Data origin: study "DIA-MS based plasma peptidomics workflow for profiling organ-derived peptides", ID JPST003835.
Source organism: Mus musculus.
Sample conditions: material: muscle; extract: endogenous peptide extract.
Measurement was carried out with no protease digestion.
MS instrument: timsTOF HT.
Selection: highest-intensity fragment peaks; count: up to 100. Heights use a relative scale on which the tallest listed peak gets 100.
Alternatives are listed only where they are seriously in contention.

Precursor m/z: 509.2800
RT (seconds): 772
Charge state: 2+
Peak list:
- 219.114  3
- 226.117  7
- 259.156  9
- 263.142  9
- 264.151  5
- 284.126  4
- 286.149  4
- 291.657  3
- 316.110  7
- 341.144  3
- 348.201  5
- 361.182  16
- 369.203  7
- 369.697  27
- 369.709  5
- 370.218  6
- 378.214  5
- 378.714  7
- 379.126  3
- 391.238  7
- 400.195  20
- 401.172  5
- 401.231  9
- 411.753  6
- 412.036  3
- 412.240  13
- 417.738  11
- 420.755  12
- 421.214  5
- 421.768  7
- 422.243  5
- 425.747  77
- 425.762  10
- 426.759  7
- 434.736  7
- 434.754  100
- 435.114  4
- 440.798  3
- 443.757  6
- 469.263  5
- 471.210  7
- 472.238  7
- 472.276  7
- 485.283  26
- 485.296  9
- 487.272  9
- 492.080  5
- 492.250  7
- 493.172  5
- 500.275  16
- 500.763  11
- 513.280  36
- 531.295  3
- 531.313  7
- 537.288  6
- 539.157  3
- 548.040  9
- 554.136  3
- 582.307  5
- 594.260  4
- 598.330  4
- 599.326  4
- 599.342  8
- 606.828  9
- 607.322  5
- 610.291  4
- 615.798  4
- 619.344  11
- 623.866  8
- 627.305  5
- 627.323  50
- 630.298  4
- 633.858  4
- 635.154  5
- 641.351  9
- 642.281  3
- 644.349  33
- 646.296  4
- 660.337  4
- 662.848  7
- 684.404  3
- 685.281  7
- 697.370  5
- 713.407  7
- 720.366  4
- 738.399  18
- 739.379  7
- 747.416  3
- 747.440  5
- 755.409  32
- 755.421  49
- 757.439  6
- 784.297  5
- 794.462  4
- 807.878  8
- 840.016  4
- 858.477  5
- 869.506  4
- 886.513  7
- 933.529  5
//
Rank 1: RENLNKLM
Estimated probability: 99%
Could also be: none in contention
Calculated mass: 1016.5437 Da
Mass error: +1.7 ppm
Intensity explained: 47%
Marked peaks: 263.14 -> y2, 286.15 -> b2, 369.20 -> b6-H2O^2, 369.70 -> b6-NH3^2, 378.21 -> b6^2, 391.24 -> y3, 400.20 -> b3, 425.75 -> b7-H2O^2, 434.75 -> b7^2, 485.28 -> a4, 487.27 -> y4-H2O, 500.28 -> precursor-H2O^2, 500.76 -> precursor-NH3^2, 513.28 -> b4, 599.33 -> a5, 610.29 -> b5-NH3, 627.32 -> b5, 738.40 -> b6-NH3, 755.42 -> b6